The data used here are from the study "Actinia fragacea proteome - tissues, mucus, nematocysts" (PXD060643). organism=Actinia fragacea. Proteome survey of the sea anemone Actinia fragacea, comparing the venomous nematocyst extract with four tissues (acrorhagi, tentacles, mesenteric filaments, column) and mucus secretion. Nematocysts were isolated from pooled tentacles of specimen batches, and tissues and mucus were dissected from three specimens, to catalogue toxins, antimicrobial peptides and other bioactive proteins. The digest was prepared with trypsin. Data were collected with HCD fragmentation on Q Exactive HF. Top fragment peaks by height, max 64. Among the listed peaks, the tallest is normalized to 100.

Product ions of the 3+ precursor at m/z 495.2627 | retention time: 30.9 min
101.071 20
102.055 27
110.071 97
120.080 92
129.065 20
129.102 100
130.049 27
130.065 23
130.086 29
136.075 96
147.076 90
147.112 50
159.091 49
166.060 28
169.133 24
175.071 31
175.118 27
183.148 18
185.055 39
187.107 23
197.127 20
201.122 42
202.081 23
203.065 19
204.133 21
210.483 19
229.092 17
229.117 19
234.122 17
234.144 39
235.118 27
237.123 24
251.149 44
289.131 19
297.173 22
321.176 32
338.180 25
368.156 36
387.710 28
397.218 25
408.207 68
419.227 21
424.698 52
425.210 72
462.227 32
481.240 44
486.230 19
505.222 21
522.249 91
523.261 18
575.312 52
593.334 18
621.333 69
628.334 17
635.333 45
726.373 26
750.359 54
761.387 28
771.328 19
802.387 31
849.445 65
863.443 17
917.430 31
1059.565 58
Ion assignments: {"y1 +K": 147.11, "y2 +S": 234.14, "y3 +S": 321.18, "y4 +S": 408.21, "y5 +N": 522.25, "y6 +L": 635.33, "y7 +D": 750.36, "y8 +L": 863.44, "y10 +PV": 1059.57, "b2 +SS": 175.07, "b4 +LH": 425.21, "b6 +PV": 621.33, "b8 +LD": 849.45, "y1-H2O": 129.10, "y1-NH3": 130.09, "y5-NH3": 505.22, "a2": 147.08, "a4": 397.22, "a6": 593.33, "internal SLH": 338.18, "Imm-H": 110.07}
Putative peptide: SSLHPVLDLNSSSK
Confidence: very strong, 99%
PTMs: none
Precursor error: -1.0 ppm
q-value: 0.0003
Source protein: Uncharacterized protein LOC116293405 (LOC116293405, A0A6P8HNS4)
Location: 18-31
Order taken from the database: L3-H4, P5-V6